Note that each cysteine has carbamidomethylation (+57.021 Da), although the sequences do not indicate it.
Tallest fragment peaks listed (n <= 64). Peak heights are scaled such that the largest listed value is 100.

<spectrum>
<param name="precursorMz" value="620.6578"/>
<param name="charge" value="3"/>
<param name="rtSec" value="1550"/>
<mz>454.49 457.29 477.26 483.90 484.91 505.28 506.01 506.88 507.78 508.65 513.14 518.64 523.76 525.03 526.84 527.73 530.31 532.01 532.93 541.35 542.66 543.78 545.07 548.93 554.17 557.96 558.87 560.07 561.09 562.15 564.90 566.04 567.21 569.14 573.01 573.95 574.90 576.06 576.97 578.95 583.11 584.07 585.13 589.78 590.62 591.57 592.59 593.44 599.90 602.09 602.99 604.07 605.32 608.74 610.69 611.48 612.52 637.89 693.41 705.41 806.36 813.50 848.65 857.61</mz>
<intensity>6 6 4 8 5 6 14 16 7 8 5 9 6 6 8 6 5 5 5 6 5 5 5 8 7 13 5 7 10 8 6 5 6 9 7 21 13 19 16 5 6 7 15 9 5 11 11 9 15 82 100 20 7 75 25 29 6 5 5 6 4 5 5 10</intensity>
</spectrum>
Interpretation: GTYFKSVAVTTTM(ox)GPGVK
Assignment confidence: 90%
Elemental formula: C83H134N20O26S | Theoretical neutral mass: 1858.9499 Da | Matched intensity: 14% | Bond coverage: 5 of 17 | Protein match: Large ribosomal subunit protein uL1 (rplA, P66091) | Position in protein: 206-223 | Residues the ladder does not order: T2-T10, T12-M13, G14-V17
Peak identities: {"y5+": 457.29, "y17+++": 602.09, "y7+": 705.41, "y8+": 806.36, "b17++": 857.61}

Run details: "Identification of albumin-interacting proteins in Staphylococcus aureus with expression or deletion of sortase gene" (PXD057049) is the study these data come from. Taxon: Staphylococcus aureus. Sample details: genotype: wild type; treatment: albumin bait; extract: albumin pull-down. The digestion used trypsin. Fragmentation was carried out by CID, with LTQ Orbitrap Elite as the instrument. Fragment m/z values are accurate only to about 0.5.